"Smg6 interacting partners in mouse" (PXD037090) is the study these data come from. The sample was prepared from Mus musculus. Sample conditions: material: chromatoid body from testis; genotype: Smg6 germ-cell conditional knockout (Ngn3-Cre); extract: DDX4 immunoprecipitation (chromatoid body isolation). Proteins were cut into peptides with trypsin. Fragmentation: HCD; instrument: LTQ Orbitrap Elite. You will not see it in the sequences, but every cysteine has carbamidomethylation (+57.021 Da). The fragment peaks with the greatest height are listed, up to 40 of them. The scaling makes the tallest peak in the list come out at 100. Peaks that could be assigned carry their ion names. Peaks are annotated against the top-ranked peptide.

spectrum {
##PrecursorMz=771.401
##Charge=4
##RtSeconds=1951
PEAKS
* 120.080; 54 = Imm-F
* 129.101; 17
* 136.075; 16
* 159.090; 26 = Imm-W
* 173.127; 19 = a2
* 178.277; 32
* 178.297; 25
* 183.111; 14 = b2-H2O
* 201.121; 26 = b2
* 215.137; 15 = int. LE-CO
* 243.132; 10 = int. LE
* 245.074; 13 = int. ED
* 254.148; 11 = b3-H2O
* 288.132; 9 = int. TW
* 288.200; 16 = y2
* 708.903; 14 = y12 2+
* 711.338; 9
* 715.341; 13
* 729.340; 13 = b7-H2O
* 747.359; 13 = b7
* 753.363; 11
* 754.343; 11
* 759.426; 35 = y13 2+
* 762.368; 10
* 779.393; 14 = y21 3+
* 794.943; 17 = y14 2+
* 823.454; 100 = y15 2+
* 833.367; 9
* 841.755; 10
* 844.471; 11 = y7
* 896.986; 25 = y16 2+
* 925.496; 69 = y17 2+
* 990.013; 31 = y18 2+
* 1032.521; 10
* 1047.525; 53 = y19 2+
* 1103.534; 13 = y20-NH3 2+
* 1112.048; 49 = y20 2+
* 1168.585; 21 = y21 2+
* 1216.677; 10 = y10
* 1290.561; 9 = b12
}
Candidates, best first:
* LSATSTWLEDEGFGATTVMLKDKLAELR (prob. 0.90)
Mods: none
Elemental formula: C136H220N34O45S
Calculated monoisotopic mass: 3081.5693 Da
Share of listed intensity explained: 80%
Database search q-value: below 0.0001
From protein: Hypoxia up-regulated protein 1 (Hyou1, Q9JKR6)
Species: Mus musculus
Observed mass: 3081.575 Da
Stretches of unproven order: L1-S2, A3-W7, T17-V18, M19-K21, D22-E26, L27-R28